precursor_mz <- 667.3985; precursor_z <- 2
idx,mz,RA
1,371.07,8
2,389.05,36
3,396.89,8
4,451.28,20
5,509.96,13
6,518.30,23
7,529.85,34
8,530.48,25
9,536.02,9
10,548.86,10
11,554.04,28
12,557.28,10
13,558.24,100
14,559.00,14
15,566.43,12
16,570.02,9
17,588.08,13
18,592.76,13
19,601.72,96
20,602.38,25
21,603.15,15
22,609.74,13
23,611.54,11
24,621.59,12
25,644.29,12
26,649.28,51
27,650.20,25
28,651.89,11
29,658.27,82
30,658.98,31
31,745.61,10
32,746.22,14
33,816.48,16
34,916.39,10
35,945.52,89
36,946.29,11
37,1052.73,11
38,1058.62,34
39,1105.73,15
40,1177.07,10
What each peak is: 389.05 is y4 | 518.30 is y5 | 916.39 is y9 | 816.48 is b5 | 945.52 is b6 | 1058.62 is b7 | 658.27 is parent-18^2
Shortlist:
1) [TMTpro]-LLDVAELGSL (prob. 99%)
Share of listed intensity explained: 29% | Backbone bonds with an ion: 4 of 9 | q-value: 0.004 | Precursor neutral mass: 1332.782 Da

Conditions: Biological source: Mus musculus. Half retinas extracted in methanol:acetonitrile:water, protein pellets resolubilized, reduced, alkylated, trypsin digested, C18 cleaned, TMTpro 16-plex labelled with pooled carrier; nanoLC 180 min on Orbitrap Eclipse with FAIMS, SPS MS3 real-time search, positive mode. Protease for the digest: trypsin. The spectra come from Orbitrap Eclipse, and fragmentation was by CID. Fragments were measured at unit resolution, so match them within 0.5 m/z.